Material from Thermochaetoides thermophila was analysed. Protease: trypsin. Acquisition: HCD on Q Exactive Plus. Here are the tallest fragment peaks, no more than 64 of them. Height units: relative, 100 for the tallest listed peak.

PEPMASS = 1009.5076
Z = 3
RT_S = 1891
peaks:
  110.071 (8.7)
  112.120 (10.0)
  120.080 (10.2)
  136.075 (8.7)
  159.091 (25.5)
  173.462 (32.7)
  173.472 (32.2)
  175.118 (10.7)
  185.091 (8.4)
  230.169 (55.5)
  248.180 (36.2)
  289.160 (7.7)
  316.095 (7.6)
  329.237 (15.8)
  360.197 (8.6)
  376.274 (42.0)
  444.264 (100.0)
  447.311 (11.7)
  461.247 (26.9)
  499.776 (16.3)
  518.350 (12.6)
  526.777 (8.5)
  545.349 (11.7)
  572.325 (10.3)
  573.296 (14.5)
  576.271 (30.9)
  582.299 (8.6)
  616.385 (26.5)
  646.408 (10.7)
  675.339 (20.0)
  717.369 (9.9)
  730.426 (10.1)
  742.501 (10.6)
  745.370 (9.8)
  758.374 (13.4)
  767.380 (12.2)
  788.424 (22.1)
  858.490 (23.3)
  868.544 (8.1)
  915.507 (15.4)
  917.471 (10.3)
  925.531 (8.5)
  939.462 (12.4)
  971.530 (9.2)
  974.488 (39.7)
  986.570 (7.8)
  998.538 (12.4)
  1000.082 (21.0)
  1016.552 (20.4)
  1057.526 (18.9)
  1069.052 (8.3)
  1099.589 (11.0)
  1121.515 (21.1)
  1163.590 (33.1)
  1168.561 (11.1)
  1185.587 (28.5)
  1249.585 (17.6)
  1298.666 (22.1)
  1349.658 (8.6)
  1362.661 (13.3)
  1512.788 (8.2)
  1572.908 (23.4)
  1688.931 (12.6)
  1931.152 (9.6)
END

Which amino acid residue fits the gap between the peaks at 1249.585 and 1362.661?
The residue matching the gap of 113.076 is leucine or isoleucine (L/I), residue mass 113.084.

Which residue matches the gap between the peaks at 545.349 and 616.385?
Gap: 71.036 | Match: alanine (A) | Residue mass: 71.037

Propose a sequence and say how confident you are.
1) (+229.16)-TTIAGGQGTM(+15.99)WTTLLQM(+15.99)GELVDTANR (confidence 99%)

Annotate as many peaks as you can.
immonium W at 159.09; y1 at 175.12; intact tag at 230.17; y2 at 289.16; y3 at 360.20; y4 at 461.25; b3 at 545.35; y5 at 576.27; b4 at 616.39; y6 at 675.34; b6 at 730.43; y7 at 788.42; b7 at 858.49; b8 at 915.51; y8 at 917.47; y9 at 974.49; b9-H2O at 998.54; b9 at 1016.55; y10-CH4SO at 1057.53; b10-CH4SO at 1099.59; y10 at 1121.52; b10 at 1163.59; y21-H2O++ at 1168.56; y11-CH4SO at 1185.59; y11 at 1249.59; y12-CH4SO at 1298.67; b11 at 1349.66; y12 at 1362.66; y14-CH4SO at 1512.79

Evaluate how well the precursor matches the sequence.
The calculated m/z comes out at 1009.5090, for an error of -1.4 ppm.

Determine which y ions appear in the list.
y1, y2, y3, y4, y5, y6, y7, y8, y9, y10, y11 and y12.

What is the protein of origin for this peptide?
DUF2433 domain-containing protein (CTHT_0043510, G0S8V0, Chaetomium thermophilum), residues 312 to 337.

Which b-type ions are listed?
b3, b4, b6, b7, b8, b9, b10 and b11.